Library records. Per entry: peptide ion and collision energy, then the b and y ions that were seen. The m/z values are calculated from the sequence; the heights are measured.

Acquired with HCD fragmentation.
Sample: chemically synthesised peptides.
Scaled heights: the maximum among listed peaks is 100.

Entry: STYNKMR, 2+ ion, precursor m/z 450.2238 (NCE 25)
175.12	14	y1
189.09	31	b2
274.65	4	y4^2
306.16	16	y2
352.15	1	b3
356.18	74	y5^2
406.71	42	y6^2
434.25	20	y3
466.19	1	b4
548.30	53	y4
594.29	1	b5
711.36	100	y5
725.33	4	b6
812.41	3	y6

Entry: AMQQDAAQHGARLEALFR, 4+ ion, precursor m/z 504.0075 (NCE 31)
175.12	14	y1
203.08	21	b2
322.19	2	y2
331.14	5	b3
390.56	18	y10^3
433.24	2	y11^3
452.77	2	y7^2
456.92	22	y12^3
480.60	34	y13^3
488.29	7	y8^2
506.31	8	y4
516.80	83	y9^2
518.94	36	y14^3
561.63	10	y15^3
585.33	100	y10^2
604.32	1	y16^3
635.35	5	y5
649.36	50	y11^2
684.88	61	y12^2
720.40	45	y13^2
748.44	7	y6
777.91	70	y14^2
841.94	15	y15^2

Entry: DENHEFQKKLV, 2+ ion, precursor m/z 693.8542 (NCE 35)
118.09	2	y1
231.17	29	y2
245.08	29	b2
359.12	7	b3
359.27	36	y3
487.36	13	y4
496.18	49	b4
514.73	2	b8^2
514.80	10	y8^2
571.82	6	y9^2
578.77	40	b9^2
615.42	2	y5
625.22	100	b5
635.31	66	b10^2
636.34	5	y10^2
762.49	6	y6
772.29	51	b6
891.53	7	y7
900.35	45	b7
1028.44	22	b8
1156.54	6	b9

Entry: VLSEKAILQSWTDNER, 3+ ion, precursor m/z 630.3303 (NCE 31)
175.12	12	y1
213.16	43	b2
304.16	6	y2
410.68	2	y6^2
418.20	25	y3
429.23	2	b4
533.23	33	y4
628.36	11	b11^2
628.37	11	b6
634.28	100	y5
730.88	12	y12^2
741.45	25	b7
795.40	2	y13^2
820.36	46	y6
838.92	53	y14^2
854.53	23	b8
895.46	12	y15^2
907.39	82	y7
982.59	7	b9
1035.45	23	y8
1069.63	8	b10
1148.53	20	y9
1261.62	9	y10
1332.65	8	y11

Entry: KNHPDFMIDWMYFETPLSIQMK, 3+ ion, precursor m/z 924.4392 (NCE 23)
147.11	14	y1
406.21	12	y3
606.33	14	y5
642.80	18	b10^2
708.32	69	b11^2
789.85	77	b12^2
816.46	100	y7
863.38	48	b13^2
917.51	63	y8
927.90	48	b14^2
978.43	66	b15^2
1046.56	52	y9
1193.62	56	y10
1284.58	14	b10
1356.69	47	y11
1415.62	20	b11

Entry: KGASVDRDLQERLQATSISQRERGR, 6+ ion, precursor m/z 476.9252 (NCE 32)
175.12	71	y1
186.12	10	b2
194.62	25	y3^2
232.14	16	y2
267.82	8	y6^3
334.52	15	y8^3
344.19	13	b4
357.70	9	b7^2
363.54	37	y9^3
397.22	30	y10^3
401.23	11	y6^2
420.90	22	y11^3
444.74	88	y7^2
463.58	15	y12^3
471.75	66	b9^2
490.27	14	b13^3
501.28	71	y13^3
501.28	71	y8^2
517.28	34	y4
532.95	21	b14^3
535.78	19	b10^2
544.80	100	y9^2
553.31	16	y14^3
556.63	12	b15^3
558.29	17	b6
590.31	24	b16^3
595.32	63	y10^2
596.33	68	y15^3
619.33	27	b17^3
630.84	63	y11^2
639.01	70	y16^3
676.71	30	y17^3
694.87	17	y12^2
715.05	18	y18^3

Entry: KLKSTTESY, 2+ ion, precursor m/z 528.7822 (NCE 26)
182.08	67	y1
242.19	10	b2
269.11	100	y2
394.73	13	b7^2
438.25	65	b8^2
788.45	87	b7
815.38	26	y7
875.48	42	b8
928.46	25	y8

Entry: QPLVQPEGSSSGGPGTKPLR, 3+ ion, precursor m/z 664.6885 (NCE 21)
175.12	1	y1
226.12	1	b2
339.20	1	b3
384.74	1	y7^2
413.25	1	y8^2
438.27	3	b4
485.28	1	y10^2
528.79	1	y11^2
566.33	1	b5
572.31	1	y12^2
600.82	3	y13^2
713.87	100	y15^2
777.90	28	y16^2
827.43	2	y17^2
882.52	1	y9
883.97	2	y18^2

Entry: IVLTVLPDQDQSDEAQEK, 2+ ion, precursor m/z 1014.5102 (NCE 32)
147.11	2	y1
213.16	40	b2
276.16	3	y2
326.24	17	b3
404.21	2	y3
427.29	33	b4
475.25	8	y4
526.36	18	b5
604.29	9	y5
639.44	2	b6
695.29	13	y12^2
719.32	6	y6
751.83	8	y13^2
806.35	11	y7
934.41	11	y8
1049.44	8	y9
1177.50	10	y10
1292.52	8	y11
1389.58	100	y12
1502.66	26	y13
1601.73	7	y14
1702.78	3	y15

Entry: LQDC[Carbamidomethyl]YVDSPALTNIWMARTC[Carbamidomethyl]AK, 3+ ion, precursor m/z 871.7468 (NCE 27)
147.11	12	y1
242.15	70	b2
357.18	23	b3
517.21	12	b4
635.33	11	y5
680.27	9	b5
706.37	11	y6
816.92	47	y14^2
837.41	18	y7
860.44	72	y15^2
917.95	81	y16^2
967.48	82	y17^2
1023.49	40	y8
1049.02	51	y18^2
1129.03	26	y19^2
1136.57	10	y9
1186.55	100	y20^2
1250.57	13	y21^2
1250.61	13	y10
1351.66	25	y11
1632.83	19	y14

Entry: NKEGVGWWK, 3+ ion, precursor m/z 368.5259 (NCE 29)
147.11	32	y1
243.15	6	b2
288.65	6	y4^2
333.19	100	y2
372.19	4	b3
429.21	44	b4
519.27	12	y3
576.29	86	y4
732.38	3	y6

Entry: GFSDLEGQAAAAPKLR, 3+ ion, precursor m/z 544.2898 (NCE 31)
175.12	23	y1
205.10	57	b2
288.20	4	y2
292.13	13	b3
363.73	4	y7^2
399.25	15	y8^2
407.16	4	b4
463.28	5	y9^2
491.79	67	y10^2
513.35	52	y4
556.31	64	y11^2
584.39	33	y5
612.86	47	y12^2
655.42	60	y6
670.37	29	y13^2
713.89	100	y14^2
726.46	56	y7
797.50	55	y8
925.56	5	y9
982.58	31	y10
1111.62	4	y11